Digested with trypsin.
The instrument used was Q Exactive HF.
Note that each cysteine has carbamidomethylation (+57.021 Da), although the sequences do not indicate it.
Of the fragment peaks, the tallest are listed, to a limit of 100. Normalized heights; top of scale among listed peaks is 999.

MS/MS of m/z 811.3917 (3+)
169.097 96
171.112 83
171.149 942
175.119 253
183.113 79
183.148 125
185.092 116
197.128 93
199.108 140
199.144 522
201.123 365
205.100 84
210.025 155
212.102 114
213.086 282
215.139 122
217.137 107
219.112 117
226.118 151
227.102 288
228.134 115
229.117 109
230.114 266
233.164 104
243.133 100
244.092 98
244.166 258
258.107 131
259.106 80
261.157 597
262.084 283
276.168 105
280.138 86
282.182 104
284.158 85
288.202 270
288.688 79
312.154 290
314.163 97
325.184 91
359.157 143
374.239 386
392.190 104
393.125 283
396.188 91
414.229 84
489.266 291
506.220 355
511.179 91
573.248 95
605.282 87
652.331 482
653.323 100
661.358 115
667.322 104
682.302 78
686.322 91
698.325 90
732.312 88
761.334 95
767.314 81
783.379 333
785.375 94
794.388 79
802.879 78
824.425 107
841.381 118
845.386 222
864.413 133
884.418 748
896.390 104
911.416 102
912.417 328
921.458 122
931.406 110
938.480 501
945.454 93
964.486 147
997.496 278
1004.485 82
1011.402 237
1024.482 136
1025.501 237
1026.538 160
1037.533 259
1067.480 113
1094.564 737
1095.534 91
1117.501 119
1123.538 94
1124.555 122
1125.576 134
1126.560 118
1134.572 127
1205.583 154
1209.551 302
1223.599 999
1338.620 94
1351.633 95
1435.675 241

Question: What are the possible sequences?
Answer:
* VVTCMIFKDDPEITM(ox)FDLNK (near certain, 99%)

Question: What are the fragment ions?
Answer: y_2 261.157 | y_3 374.239 | y_4 489.266 | y_6 783.379 | y_6++ 392.190 | y_7 884.418 | y_8 997.496 | y_9 1126.560 | y_10 1223.599 | y_11 1338.620 | y_15++ 921.458 | y_18++ 1117.501 | b_2 199.144 | b_10 1209.551 | b_10++ 605.282 | b_12 1435.675 | y_10-H2O 1205.583 | b_3-H2O 282.182 | b_5-H2O 573.248 | a_2 171.149 | int. KDD 359.157 | int. TCM 393.125

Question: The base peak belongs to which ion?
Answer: That peak, m/z 1223.599, is y_10: the last 10 residues (PEITMFDLNK), charge 1+.

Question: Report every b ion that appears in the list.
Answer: b2, b10 and b12.

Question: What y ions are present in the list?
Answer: y2, y3, y4, y6, y7, y8, y9, y10, y11, y15 and y18.

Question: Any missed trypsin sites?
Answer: Cleavage did not occur after K8; the total is 1.